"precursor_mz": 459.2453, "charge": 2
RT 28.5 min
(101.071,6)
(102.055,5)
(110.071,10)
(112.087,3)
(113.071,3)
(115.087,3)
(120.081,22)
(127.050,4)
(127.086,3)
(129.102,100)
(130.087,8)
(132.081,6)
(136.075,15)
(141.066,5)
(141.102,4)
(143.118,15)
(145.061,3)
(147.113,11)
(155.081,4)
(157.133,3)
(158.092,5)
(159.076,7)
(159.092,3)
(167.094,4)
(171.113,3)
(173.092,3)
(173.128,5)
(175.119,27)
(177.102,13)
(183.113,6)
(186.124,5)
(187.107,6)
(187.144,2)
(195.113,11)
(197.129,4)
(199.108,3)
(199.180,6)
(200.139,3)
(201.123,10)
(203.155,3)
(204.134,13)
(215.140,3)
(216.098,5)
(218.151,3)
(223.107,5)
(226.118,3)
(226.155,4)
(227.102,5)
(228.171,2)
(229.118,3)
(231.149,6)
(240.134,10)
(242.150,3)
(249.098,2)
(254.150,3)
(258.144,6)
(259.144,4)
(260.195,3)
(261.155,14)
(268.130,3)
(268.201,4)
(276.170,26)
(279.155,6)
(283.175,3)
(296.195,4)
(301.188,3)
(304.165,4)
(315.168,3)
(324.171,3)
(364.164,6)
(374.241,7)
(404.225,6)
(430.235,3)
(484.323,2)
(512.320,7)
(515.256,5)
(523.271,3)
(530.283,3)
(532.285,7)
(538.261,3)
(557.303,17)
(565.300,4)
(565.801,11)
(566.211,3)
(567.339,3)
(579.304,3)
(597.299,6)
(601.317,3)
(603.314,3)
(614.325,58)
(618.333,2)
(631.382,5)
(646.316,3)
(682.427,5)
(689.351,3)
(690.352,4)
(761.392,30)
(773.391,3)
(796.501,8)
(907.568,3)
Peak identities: 175.119 [y1+], 557.303 [y5+], 279.155 [y5++], 761.392 [y7+], 304.165 [b2+], 515.256 [b5+], 614.325 [b6+], 158.092 [y1-NH3+], 597.299 [y6-NH3+], 129.102 [a1+], 276.170 [a2+], 127.086 [int GP-CO], 155.081 [int GP], 201.123 [int VE-CO], 229.118 [int VE], 254.150 [int PGV], 102.055 [E immonium], 112.087 [R-NH3 immonium], 120.081 [F immonium]
Call: [+57.0215]-VFGPGVER
Confidence: 85%
Other possibilities: something unlisted 15%
Mods: carbamidomethylation on the N-terminus; Formula: C41H64N12O12; Mass error: -0.7 ppm; Cleavages seen: 6 of 7; Taxon: Equus caballus

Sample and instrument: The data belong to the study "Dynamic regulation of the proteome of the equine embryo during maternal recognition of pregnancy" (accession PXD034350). Sample: Equus caballus. Sample conditions: material: embryo (conceptus). Proteins were digested with trypsin. Spectra from Q Exactive HF, fragmentation method HCD.